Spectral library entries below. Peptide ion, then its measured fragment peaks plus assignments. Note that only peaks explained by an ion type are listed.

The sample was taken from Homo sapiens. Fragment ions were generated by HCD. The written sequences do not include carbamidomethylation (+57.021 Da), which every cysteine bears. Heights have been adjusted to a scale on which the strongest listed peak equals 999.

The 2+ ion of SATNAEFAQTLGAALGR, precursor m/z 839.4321
101.0713(231) "imm(Q)",120.0810(718) "imm(F)",159.0764(220) "b2+",175.1192(514) "y1+"
186.0878(98) "int NA",215.1380(342) "int TL",216.0982(243) "int TN",232.1404(197) "y2+"
242.1142(93) "b3-H2O+",287.1358(199) "int ATN",345.2233(187) "y3+",416.2622(151) "y4+"
544.3214(431) "y6+",657.4009(181) "y7+",758.4536(519) "y8+",886.5099(580) "y9+"
957.5453(851) "y10+",1104.6191(999) "y11+",1233.6610(561) "y12+",1304.7030(320) "y13+"
Posterior probability: 0.99

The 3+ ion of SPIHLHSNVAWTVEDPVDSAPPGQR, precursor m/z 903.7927
159.0928(168) "imm(W)",173.1297(76) "int TV-CO",201.1242(88) "int TV",277.6571(66) "y5++"
312.1570(114) "int DPV",445.1957(70) "int TVED",457.2551(124) "y4+",493.2673(157) "b9++"
512.2675(140) "y10++",528.7866(319) "b10++",537.2806(85) "y5-NH3+",554.3090(903) "y5+"
621.8284(227) "b11++",625.3469(159) "y6+",663.3453(438) "b12-H2O++",672.3511(240) "b12++"
685.3834(76) "b6+",712.3791(322) "y7+",721.8813(65) "b13++",786.4059(99) "b14++"
827.4067(397) "y8+",843.9243(131) "b15++",926.4730(103) "y9+",985.5277(204) "b9+"
1023.5291(999) "y10+",1056.5660(372) "b10+",1138.5554(284) "y11+",1242.6434(165) "b11+"
1267.6042(270) "y12+",1366.6615(87) "y13+",1467.7253(75) "y14+",1686.8250(88) "b15+"
Posterior probability: 0.99